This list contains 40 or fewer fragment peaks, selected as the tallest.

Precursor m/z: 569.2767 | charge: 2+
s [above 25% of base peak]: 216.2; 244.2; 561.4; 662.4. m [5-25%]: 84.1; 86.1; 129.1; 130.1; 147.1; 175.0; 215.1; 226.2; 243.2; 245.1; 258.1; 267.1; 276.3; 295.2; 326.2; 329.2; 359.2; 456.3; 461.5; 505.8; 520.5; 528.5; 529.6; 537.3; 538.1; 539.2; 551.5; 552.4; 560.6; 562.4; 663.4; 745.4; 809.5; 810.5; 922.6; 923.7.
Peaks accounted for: 147.1 y1 +K | 276.3 y2 +E | 561.4 y5 +PST | 662.4 y6 +T | 809.5 y7 +M(+15.99) | 922.6 y8 +L | 216.2 b2 +TN | 329.2 b3 +L | 129.1 y1-H2O | 258.1 y2-H2O | 359.2 y3-H2O | 560.6 parent-H2O++ | 86.1 imm(L/I) | 562.4 y5 M+1 | 663.4 y6 M+1 | 810.5 y7 M+1
Peptide candidates:
1. TNLM(+15.99)TPSTEK [confident]
Calculated monoisotopic mass: 1136.5383 Da
Precursor mass error: +0.4 ppm
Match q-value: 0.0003
Protein's organism: Toxoplasma gondii
Order not fixed by the main ion series: T1-N2, P6-T8

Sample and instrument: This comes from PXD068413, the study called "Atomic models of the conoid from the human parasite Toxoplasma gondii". The sample was taken from Toxoplasma gondii. For digestion, trypsin was used. Data were collected on Orbitrap Eclipse. The fragment scans are low resolution (about ±0.5 m/z).